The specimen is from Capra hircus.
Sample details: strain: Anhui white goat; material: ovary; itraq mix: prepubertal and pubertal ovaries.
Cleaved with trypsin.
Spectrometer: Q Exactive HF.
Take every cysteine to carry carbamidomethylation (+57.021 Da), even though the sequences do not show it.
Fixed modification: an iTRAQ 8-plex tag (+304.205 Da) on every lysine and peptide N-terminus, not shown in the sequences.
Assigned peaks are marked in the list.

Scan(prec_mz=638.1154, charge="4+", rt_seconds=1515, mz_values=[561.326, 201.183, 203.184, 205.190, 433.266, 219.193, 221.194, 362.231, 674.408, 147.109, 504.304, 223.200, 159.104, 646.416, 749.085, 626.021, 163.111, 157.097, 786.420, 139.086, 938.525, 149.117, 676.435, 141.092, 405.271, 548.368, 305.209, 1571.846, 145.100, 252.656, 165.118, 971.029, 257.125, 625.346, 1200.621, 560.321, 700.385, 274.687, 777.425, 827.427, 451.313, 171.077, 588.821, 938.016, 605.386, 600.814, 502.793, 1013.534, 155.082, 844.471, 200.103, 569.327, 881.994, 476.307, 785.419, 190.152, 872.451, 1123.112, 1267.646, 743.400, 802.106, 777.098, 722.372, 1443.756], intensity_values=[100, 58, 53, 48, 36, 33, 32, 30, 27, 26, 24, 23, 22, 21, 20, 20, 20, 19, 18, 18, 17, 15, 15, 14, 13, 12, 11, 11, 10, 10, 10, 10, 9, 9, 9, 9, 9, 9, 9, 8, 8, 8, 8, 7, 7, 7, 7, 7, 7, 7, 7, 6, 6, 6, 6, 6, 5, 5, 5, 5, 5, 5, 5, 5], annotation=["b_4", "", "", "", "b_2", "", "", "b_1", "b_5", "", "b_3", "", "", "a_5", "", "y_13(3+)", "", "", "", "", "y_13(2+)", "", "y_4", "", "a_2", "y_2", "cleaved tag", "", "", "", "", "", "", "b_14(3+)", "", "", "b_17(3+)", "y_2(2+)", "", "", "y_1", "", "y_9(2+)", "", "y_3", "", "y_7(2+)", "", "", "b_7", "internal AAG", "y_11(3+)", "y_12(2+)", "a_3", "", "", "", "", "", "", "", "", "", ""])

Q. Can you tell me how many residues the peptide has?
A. Residue count: 18.

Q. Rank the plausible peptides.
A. GAAGLP[Oxidation]GPKGDRGDAGPK
Chance of being right: 90%
Close rivals: none close

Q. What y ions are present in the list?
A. y1, y2, y3, y4, y7, y9, y11, y12 and y13.

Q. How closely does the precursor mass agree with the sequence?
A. Error in ppm: -6.5 (calculated m/z 638.1195).

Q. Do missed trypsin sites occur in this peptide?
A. Missed after K9 and R12; count 2.

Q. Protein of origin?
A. Collagen alpha-1(I) chain (A0A8C2SF20), residues 733 to 750; it is shared, with other genes numbering 1.